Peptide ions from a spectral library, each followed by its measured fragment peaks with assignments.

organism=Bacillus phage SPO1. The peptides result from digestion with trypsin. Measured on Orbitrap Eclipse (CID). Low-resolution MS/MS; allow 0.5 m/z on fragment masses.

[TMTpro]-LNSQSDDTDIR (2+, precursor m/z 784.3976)
1280.21: 100.0 <b9>
288.11: 70.9 <y2>
766.42: 53.4
1064.26: 43.1 <b7>
1281.18: 30.9 <b9 13C>
752.11: 28.0
695.06: 23.3
624.05: 23.2
619.02: 21.4 <y5 or b3>
748.44: 20.8
504.14: 19.9 <y4 or a2>
1413.32: 18.9
720.20: 18.0
730.74: 17.8
802.14: 17.2
949.24: 13.4 <y8 or b6>
1412.23: 12.9
1410.45: 11.7
767.58: 11.5
753.04: 11.1
1411.34: 11.1
1407.23: 10.7
1150.09: 10.4 <y10>
1394.31: 9.8
684.15: 9.3
745.53: 8.8
704.27: 8.6
554.30: 8.3
1409.36: 8.3
509.96: 8.2
1282.10: 8.0
707.37: 8.0
1406.24: 8.0
532.11: 7.6 <b2>
362.12: 7.4
713.15: 7.3
1393.10: 7.1
820.65: 6.8
722.18: 6.4
694.14: 6.3
754.67: 6.3
1407.97: 6.1
418.06: 6.0 <b1>
932.03: 5.9
623.03: 5.8
747.19: 5.5 <b4>
666.33: 5.4
774.98: 5.3
1191.64: 5.1
554.77: 4.8
686.53: 4.8
718.69: 4.5
733.91: 4.4 <y6>
717.53: 4.3
640.61: 4.3
727.80: 4.3
667.18: 4.2
614.73: 4.2
1338.61: 4.2
1417.11: 4.1
761.66: 4.1
759.38: 4.0
289.17: 4.0
1395.50: 4.0
P(correct): 99%

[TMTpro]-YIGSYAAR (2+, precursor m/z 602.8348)
1049.23: 100.0
1050.17: 92.4
1044.24: 71.1
1048.18: 66.1
959.19: 35.5 <b6>
488.23: 33.5
1047.38: 30.8
593.68: 27.2 <prec-H2O(2+)>
1045.99: 27.0
1030.16: 26.7 <b7>
1046.75: 25.9
451.12: 24.0
468.22: 21.5
1043.17: 20.3
1045.23: 19.1
581.11: 18.6 <b2>
1051.07: 16.2
737.06: 16.1 <y7>
519.61: 15.2
440.09: 14.7 <a1>
975.58: 14.2
888.21: 14.1 <b5>
435.52: 14.1
725.07: 13.8 <b4>
420.02: 13.3
480.32: 12.3
707.17: 12.0 <b4-H2O>
624.01: 11.0 <y6>
975.06: 10.2
1030.92: 8.7
737.92: 8.7 <y7 13C>
785.16: 8.7
653.91: 7.9
229.98: 7.4
753.97: 7.4
973.01: 7.2
551.44: 7.2
421.64: 7.1
620.75: 7.0
784.29: 6.9
900.27: 5.9
444.70: 5.8
420.93: 5.7
413.36: 5.3
859.91: 4.7
555.47: 4.7
550.54: 4.6
584.57: 4.5
581.80: 4.4
427.20: 4.3
655.05: 4.2
587.57: 4.1
625.19: 4.1 <y6 13C>
508.18: 4.0
753.32: 3.8
1051.57: 3.7
305.23: 3.6
457.07: 3.5
500.96: 3.4
513.34: 3.4
452.45: 3.3
899.87: 3.2
571.20: 3.2
870.31: 3.2 <b5-H2O>
P(correct): 98%

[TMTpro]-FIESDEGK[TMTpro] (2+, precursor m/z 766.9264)
1372.42: 100.0
636.98: 96.4 <y3>
1376.44: 96.4
1377.47: 88.4
1378.52: 74.7
896.18: 68.0 <b5>
452.19: 60.7 <b1>
694.24: 60.6 <b3>
1373.43: 60.4
1375.54: 49.3
839.22: 43.9 <y5>
1303.45: 41.5
734.58: 39.0
757.71: 37.5 <prec-H2O(2+)>
717.54: 35.2
434.19: 32.8
1082.17: 30.2 <b7>
1374.33: 29.4
967.84: 28.5
451.19: 27.9 <y1>
725.22: 26.1
1069.75: 24.9
749.29: 24.6
488.99: 23.0
1025.08: 21.8
564.94: 20.8 <b2>
508.22: 20.7 <y2>
636.02: 20.5
968.50: 19.8 <y6>
947.18: 19.6
1379.30: 19.2
1071.08: 18.8
725.82: 17.5
897.42: 17.4
1070.56: 17.0
751.74: 16.2
1083.05: 16.2 <b7 13C>
748.56: 15.8
1081.18: 15.8 <y7>
888.09: 15.4
1371.48: 15.0
619.39: 14.5
418.50: 14.4
961.12: 14.4
1072.16: 13.4
1301.33: 13.0
695.43: 11.8 <b3 13C>
961.71: 11.4
747.36: 11.3
705.07: 11.3
950.36: 10.6
1063.11: 10.6
1211.22: 10.5
730.73: 10.3
1010.04: 9.9
944.27: 9.9
997.28: 9.9
305.17: 9.8
1115.39: 9.8
653.91: 9.7
718.16: 9.5
667.31: 9.3
745.76: 9.0
1302.78: 8.9
P(correct): 98%

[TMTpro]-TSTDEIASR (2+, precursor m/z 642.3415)
575.13: 100.0 <y5>
321.20: 93.8
633.21: 82.9 <prec-H2O(2+)>
708.99: 81.7 <b4>
1128.13: 60.6
1129.16: 60.0
1127.10: 53.8
1124.16: 49.8
1126.04: 43.0
624.24: 39.6
446.07: 34.9 <y4>
1123.21: 34.5
1130.28: 34.1
620.07: 34.1
838.17: 30.8 <b5>
1125.21: 25.4
610.12: 20.3
951.16: 17.7 <b6>
419.08: 17.7
620.83: 16.8
877.96: 16.1 <y8>
1122.04: 16.0
576.16: 13.4
710.03: 13.2 <b4 13C>
451.05: 12.6
618.93: 11.6
1022.24: 11.4 <b7>
879.11: 11.2 <y8 13C>
1053.89: 10.8
1109.07: 10.3 <b8>
866.05: 9.6
1110.13: 9.0 <b8 13C>
822.19: 8.7
1055.34: 8.4
634.03: 8.3
1054.44: 8.2
611.58: 8.1
804.04: 7.7
606.05: 7.3
376.03: 6.6
610.74: 6.3
315.96: 6.0 <y3-NH3>
406.07: 6.0 <b1>
591.94: 6.0
446.90: 6.0 <y4 13C>
556.99: 5.7 <y5-H2O>
534.18: 5.5
615.62: 5.4
463.02: 5.3
850.87: 5.1
1108.28: 5.1
810.03: 5.1
452.19: 5.0
962.31: 5.0
833.85: 4.9
418.21: 4.8
451.70: 4.7
892.98: 4.7
244.99: 4.5 <y2-NH3>
397.19: 4.5
392.14: 4.5
920.69: 4.5
978.95: 4.4
979.44: 4.4
P(correct): 95%

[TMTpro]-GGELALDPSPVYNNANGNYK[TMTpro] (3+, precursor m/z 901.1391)
871.51: 100.0 <y13(2+)>
779.54: 93.6 <y11(2+)>
929.09: 80.3 <y14(2+)>
960.12: 79.2
961.36: 68.6
845.22: 65.3 <b6>
862.92: 47.5
681.56: 47.1
451.11: 46.7 <y1>
1035.30: 44.4 <b18-H2O(2+)>
1126.81: 38.4
846.25: 37.0 <b6 13C>
1144.27: 34.3 <b9>
889.74: 34.1
767.14: 32.3 <y4-H2O>
1126.14: 31.8 <b19(2+)>
1145.47: 30.4
920.55: 27.9
768.13: 26.0
614.14: 24.7 <y2>
785.20: 23.0 <y4>
1341.34: 22.0
866.39: 20.7 <b14(2+)>
732.18: 19.9 <b5>
1034.23: 18.2
599.90: 17.7
1340.36: 17.0
452.05: 15.5 <y1 13C>
1021.03: 15.5 <y16(2+)>
1504.38: 14.3
1646.43: 14.1
883.25: 13.7
986.04: 13.5
771.02: 13.3
671.17: 12.8 <b11(2+)>
1198.35: 12.2 <y8>
661.09: 11.7 <b4>
1150.41: 11.3
786.20: 11.2 <y4 13C>
522.05: 10.5
672.88: 10.2
542.84: 10.1 <y7(2+)>
970.14: 10.0
1036.38: 10.0
1117.42: 9.9
1641.39: 9.9
1351.22: 9.8
1125.56: 9.4
1044.60: 9.3 <b18(2+)>
615.31: 9.1 <y2 13C>
869.24: 8.9
958.79: 8.7 <b16(2+)>
1618.37: 8.6
1297.24: 8.6
728.21: 8.5 <y3>
987.43: 8.4 <b17(2+)>
1362.15: 8.2
854.15: 7.9
733.20: 7.9 <b5 13C>
1647.41: 7.8
752.24: 7.7 <b12(2+)>
752.91: 7.6
882.16: 7.5 <y5-NH3>
662.20: 7.5
P(correct): 99%

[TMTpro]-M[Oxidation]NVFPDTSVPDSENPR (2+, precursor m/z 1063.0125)
1030.92: 100.0
1313.40: 26.8 <y12>
814.11: 19.3 <y7>
1101.20: 12.3 <y10>
602.04: 10.4 <y5>
1460.34: 10.3 <y13>
748.10: 9.7
812.18: 9.2 <b4>
1024.20: 9.1 <b6>
1311.38: 8.5 <b9>
1022.25: 8.0
1523.54: 7.8 <b11>
960.22: 6.7
1102.03: 6.4 <y10 13C>
665.17: 6.4 <b3>
1031.85: 5.1
1461.26: 3.5 <y13 13C>
1024.69: 3.4
812.84: 3.4
1293.46: 3.0 <b9-H2O>
601.12: 3.0
1314.01: 3.0
386.19: 3.0 <y3>
1314.63: 2.9
1673.47: 2.8 <y15>
602.85: 2.8 <y5 13C>
1026.93: 2.7
1967.51: 2.6
967.86: 2.5
1009.36: 2.3
1312.93: 2.3
908.32: 2.1
1853.64: 2.1 <b14>
1312.34: 2.1 <b9 13C>
1970.63: 2.0
999.84: 2.0
1033.47: 1.9
965.00: 1.9
1036.31: 1.9
796.86: 1.8
973.51: 1.8
1229.11: 1.8
1974.55: 1.8
784.01: 1.8
1055.22: 1.7
1028.80: 1.7
994.55: 1.7
1247.68: 1.7
912.15: 1.7
996.09: 1.6
1044.26: 1.6
1032.40: 1.5
1068.92: 1.5
815.20: 1.5 <y7 13C>
909.58: 1.5
1459.42: 1.5
1033.01: 1.5
1023.28: 1.4
1503.39: 1.4
1900.64: 1.4
1042.00: 1.4
1017.21: 1.4
1044.92: 1.3
971.93: 1.3
P(correct): 99%